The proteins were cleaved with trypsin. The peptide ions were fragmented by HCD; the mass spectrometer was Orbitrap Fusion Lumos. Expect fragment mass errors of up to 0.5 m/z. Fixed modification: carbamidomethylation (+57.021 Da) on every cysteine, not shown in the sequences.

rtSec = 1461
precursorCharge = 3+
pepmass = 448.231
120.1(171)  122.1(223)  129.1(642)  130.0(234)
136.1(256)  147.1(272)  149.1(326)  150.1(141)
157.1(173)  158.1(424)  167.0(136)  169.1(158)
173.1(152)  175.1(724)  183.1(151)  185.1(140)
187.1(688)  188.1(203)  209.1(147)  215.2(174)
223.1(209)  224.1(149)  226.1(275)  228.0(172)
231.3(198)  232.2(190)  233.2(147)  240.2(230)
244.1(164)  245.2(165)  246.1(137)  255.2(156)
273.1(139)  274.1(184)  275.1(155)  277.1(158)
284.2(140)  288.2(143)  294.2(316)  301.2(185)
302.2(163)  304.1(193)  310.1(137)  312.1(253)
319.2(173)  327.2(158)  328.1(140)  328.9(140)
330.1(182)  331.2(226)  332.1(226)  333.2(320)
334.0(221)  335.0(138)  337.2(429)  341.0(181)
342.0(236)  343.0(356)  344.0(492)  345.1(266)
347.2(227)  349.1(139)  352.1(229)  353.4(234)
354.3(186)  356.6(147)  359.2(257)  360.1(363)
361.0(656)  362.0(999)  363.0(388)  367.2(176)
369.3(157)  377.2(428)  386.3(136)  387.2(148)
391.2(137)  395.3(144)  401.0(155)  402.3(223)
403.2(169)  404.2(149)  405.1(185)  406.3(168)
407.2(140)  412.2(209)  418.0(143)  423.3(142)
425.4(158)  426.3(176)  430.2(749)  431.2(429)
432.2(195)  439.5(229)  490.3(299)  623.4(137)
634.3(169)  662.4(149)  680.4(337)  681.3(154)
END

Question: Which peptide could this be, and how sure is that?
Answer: RHLTDTELSDR
ID confidence: 98%

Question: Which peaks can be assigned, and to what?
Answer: 129.1 -> a_1, 175.1 -> y_1, 294.2 -> b_2, 310.1 -> y_5^2, 361.0 -> y_6^2, 377.2 -> y_3, 490.3 -> y_4, 623.4 -> b_5

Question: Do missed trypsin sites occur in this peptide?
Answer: 1, on the C-terminal side of R1.

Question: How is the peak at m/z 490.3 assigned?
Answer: m/z 490.3 is labelled y_4, which refers to the last 4 residues (LSDR), charge 1+.